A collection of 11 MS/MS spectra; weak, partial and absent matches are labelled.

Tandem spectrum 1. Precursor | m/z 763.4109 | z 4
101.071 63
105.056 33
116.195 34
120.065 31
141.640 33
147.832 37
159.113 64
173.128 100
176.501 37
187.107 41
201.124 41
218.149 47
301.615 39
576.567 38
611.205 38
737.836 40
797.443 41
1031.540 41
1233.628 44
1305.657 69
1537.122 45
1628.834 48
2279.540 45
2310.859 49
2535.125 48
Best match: VSIGSQVLC[+71.0371]ITHLPQVAAMADTHLYIAK [weak]
Peaks accounted for:
imm(Q) 101.071
a2 159.113
b2 187.107
y2-17 201.124
y2 218.149
y9 1031.540
y11 1233.628
y15 1628.834

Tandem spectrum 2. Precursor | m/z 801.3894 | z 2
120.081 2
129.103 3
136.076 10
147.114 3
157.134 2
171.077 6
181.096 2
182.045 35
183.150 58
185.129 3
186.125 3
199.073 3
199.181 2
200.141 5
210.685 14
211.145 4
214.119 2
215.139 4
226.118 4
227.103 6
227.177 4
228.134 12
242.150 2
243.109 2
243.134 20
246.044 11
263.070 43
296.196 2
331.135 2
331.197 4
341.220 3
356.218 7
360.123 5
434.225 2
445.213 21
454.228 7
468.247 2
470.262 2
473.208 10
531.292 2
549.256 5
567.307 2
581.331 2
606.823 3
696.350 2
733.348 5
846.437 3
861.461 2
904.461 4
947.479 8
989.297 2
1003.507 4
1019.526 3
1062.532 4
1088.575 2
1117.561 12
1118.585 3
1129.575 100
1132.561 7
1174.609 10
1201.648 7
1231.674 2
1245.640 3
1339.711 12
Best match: DM[Oxidation]PIPQELIDASEK [very strong]
Peaks accounted for:
y1-18 129.103
y1 147.114
b2-64 199.073
b2 263.070
int(ELI) 356.218
b3 360.123
y4 434.225
a4 445.213
int(IPQE) 468.247
b4 473.208
y5 549.256
int(PQELI) 581.331
y8 904.461
y10 1129.575
y12 1339.711

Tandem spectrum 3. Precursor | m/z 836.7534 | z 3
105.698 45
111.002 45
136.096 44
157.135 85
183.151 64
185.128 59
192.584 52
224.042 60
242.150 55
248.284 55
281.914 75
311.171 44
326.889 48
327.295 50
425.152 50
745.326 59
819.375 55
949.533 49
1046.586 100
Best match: AIGYGM[Oxidation]PGVTVNGNDPLEVYQAVK [weak]
Peaks accounted for:
a2 157.135
b2 185.128
b3 242.150
int(GYGM[Oxidation]) 425.152
b8-18 745.326
y8 949.533
y9 1046.586

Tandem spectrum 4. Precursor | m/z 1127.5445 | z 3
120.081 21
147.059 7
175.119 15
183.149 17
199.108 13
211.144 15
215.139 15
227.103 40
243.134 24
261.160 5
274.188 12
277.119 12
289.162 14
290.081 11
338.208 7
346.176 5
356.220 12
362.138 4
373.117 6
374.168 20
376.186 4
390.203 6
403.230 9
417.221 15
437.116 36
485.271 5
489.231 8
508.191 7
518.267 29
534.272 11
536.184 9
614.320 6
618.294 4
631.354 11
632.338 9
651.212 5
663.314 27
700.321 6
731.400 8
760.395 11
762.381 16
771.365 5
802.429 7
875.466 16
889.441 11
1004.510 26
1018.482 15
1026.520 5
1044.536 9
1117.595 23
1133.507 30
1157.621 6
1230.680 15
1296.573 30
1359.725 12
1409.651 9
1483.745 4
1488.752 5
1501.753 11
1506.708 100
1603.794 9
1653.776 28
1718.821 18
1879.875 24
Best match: ELLFEVANQLENTPEFPLYDEEELTQNR [very strong]
Peaks accounted for:
imm(F) 120.081
y1 175.119
int(PL-28) 183.149
int(TP) 199.108
int(PL) 211.144
a2 215.139
int(PE) 227.103
b2 243.134
int(LF) 261.160
int(FE) 277.119
y2 289.162
b3-18 338.208
b3 356.220
int(FEV) 376.186
int(LFE) 390.203
y3 417.221
b4-18 485.271
int(PLYD) 489.231
y4 518.267
b5-18 614.320
y5 631.354
b6 731.400
y6 760.395
b7 802.429
y7 889.441
y8 1018.482
b9-18 1026.520
b9 1044.536
y9 1133.507
b10 1157.621
y10 1296.573
y11 1409.651
b13-18 1483.745
b13 1501.753
y12 1506.708
y13 1653.776
y15 1879.875

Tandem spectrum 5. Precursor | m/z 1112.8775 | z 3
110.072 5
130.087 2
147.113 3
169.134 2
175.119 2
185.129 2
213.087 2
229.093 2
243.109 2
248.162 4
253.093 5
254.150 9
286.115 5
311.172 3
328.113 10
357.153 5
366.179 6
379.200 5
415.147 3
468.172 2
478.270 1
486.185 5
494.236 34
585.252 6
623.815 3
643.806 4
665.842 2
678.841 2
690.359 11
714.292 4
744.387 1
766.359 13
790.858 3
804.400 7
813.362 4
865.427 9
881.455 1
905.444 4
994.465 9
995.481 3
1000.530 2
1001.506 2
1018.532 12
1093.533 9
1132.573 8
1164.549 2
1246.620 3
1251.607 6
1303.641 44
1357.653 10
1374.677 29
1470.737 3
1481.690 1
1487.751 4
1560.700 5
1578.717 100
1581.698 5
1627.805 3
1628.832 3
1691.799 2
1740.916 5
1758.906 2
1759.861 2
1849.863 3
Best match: HDIQPVNTINNGAIASIPDDSAVEVNC[+71.0371]VMTK [strong]
Peaks accounted for:
imm(H) 110.072
y1-17 130.087
y1 147.113
int(AI) 185.129
int(PD) 213.087
int(NN) 229.093
int(NGA) 243.109
y2 248.162
b2 253.093
int(NNG) 286.115
int(PVN) 311.172
int(PDD) 328.113
int(NNGA) 357.153
b3 366.179
y3 379.200
int(PDDS) 415.147
y4 478.270
int(PDDSA) 486.185
b4 494.236
int(PDDSAV) 585.252
b11^2 623.815
b12-17^2 643.806
b13-18^2 678.841
b6 690.359
b14^2 744.387
y6 766.359
b7 804.400
y7 865.427
b8 905.444
y8 994.465
b9-18 1000.530
b9-17 1001.506
b9 1018.532
y9 1093.533
b10 1132.573
b11 1246.620
y11 1251.607
b12 1303.641
b13-17 1357.653
b13 1374.677
b14-17 1470.737
b14 1487.751
y14-18 1560.700
y14 1578.717
b16-18 1627.805
y15 1691.799
b17-18 1740.916
b17 1758.906
y17 1849.863

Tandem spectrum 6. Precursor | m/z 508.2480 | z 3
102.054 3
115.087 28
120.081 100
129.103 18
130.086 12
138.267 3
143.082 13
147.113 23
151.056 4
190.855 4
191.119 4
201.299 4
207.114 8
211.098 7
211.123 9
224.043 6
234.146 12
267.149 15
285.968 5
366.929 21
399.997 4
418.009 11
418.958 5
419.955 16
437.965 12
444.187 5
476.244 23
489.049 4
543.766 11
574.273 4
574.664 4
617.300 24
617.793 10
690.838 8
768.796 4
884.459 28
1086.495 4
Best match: AAFFSDHREDLSK [very strong]
Peaks accounted for:
a2 115.087
imm(F) 120.081
y1-18 129.103
y1-17 130.086
b2 143.082
y1 147.113
y2 234.146
y9^2 543.766
y5-17 574.273
y10^2 617.300
y11^2 690.838
y7 884.459

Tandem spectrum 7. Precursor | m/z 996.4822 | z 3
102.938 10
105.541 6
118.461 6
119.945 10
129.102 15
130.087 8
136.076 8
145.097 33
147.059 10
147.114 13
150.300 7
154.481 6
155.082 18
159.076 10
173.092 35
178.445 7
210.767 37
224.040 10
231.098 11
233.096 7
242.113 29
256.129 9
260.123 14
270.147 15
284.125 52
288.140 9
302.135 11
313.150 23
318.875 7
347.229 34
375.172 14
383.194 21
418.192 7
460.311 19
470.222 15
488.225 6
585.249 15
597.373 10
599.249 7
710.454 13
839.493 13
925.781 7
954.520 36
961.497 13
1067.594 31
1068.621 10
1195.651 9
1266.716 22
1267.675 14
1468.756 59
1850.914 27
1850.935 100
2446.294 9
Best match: TASASC[+71.0371]LMTEAPGEVSDAQLDELHLSIK [strong]
Peaks accounted for:
y1-18 129.102
y1-17 130.087
a2 145.097
y1 147.114
b2-18 155.082
int(AS) 159.076
b2 173.092
int(TE) 231.098
int(MT) 233.096
b3-18 242.113
b3 260.123
int(PGE) 284.125
int(TEA) 302.135
b4-18 313.150
y3 347.229
int(PGEV) 383.194
b5 418.192
y4 460.311
int(PGEVS) 470.222
int(PGEVSD) 585.249
y5 597.373
y6 710.454
y7 839.493
y8 954.520
y18^2 961.497
y9 1067.594
y10 1195.651
y11 1266.716
y13 1468.756
y17 1850.935

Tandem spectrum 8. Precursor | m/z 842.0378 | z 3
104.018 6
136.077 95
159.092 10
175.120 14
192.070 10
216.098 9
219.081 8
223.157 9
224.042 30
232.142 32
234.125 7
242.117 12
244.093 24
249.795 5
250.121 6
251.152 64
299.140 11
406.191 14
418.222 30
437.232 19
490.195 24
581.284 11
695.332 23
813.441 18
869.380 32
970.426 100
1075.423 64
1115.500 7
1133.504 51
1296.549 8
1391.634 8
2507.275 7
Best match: LHWSTETTGTNYYTC[+71.0371]NYWGR [strong]
Peaks accounted for:
imm(Y) 136.077
imm(W) 159.092
y1 175.120
int(TN) 216.098
a2 223.157
y2 232.142
b2 251.152
y3 418.222
b3 437.232
y4 581.284
y5 695.332
y6 869.380
y7 970.426
y8 1133.504
y9 1296.549
b12 1391.634

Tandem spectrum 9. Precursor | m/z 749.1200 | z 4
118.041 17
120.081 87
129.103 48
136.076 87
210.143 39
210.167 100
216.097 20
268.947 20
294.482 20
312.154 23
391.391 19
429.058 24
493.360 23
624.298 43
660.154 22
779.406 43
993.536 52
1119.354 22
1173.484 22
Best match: KFNIEFITPVDGAFLEYEQQSENFK [weak]
Peaks accounted for:
imm(F) 120.081
y1-18 129.103
imm(Y) 136.076
int(QS) 216.097
int(PVD) 312.154
y5 624.298
b6 779.406
b8 993.536

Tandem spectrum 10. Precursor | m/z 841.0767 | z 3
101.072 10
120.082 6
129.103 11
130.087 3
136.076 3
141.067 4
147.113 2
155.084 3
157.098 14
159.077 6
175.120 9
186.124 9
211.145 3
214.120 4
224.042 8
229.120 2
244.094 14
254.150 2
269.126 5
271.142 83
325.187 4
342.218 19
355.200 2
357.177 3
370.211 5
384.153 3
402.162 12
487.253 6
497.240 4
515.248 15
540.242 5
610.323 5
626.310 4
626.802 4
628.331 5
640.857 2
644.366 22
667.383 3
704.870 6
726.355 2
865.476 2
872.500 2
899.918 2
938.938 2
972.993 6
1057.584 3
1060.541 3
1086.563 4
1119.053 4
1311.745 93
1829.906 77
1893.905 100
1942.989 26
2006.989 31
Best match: GTQDILPGESDRWQYVEQIMR [moderate]; alternatively GTQDILPGESDRWQFVEQIM[Oxidation]R [very weak]
Another sequence also explains some of the peaks.
Peaks accounted for, assuming the first:
imm(Q) 101.072
imm(Y) 136.076
b2-18 141.067
b2 159.077
y1 175.120
b3-18 269.126
int(QDI) 357.177
b4-18 384.153
b4 402.162
a5 487.253
b5-18 497.240
b5 515.248
b6-18 610.323
b12-18^2 626.310
y9^2 626.802
b6 628.331
y10^2 704.870
y15-17^2 938.938
y17^2 1060.541
y15 1893.905
y16 2006.989

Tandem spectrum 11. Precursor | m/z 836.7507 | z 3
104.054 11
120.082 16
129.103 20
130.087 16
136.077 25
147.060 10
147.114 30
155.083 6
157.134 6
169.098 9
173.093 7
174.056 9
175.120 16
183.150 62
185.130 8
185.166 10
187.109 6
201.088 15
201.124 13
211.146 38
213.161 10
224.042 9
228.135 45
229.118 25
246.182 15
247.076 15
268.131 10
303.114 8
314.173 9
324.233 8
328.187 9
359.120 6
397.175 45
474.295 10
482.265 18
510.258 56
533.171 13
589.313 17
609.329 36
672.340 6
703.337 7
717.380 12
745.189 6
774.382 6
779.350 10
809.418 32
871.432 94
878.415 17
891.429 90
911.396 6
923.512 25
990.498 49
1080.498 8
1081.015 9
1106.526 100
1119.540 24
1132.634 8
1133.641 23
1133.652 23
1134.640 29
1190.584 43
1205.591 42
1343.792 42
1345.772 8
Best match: MDFKQEVLDVLAEVC[+71.0371]QDDIVK [strong]
Peaks accounted for:
imm(M) 104.054
imm(F) 120.082
y1-18 129.103
y1-17 130.087
y1 147.114
y2 246.182
b2 247.076
int(LAE) 314.173
int(VLD) 328.187
int(QDD) 359.120
y4 474.295
int(C[+71.0371]QDD) 533.171
y6 717.380
b6 779.350
b14^2 809.418
b7 878.415
y7 891.429
y8 990.498
b9 1106.526
y9 1119.540
y10 1190.584
b10 1205.591

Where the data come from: Species of origin: Bacillus subtilis subsp. subtilis str. 168. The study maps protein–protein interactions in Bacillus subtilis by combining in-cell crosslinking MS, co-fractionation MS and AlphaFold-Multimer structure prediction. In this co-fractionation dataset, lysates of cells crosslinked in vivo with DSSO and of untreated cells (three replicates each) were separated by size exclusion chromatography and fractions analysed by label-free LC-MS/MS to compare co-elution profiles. Protease: trypsin. Instrument = Q Exactive.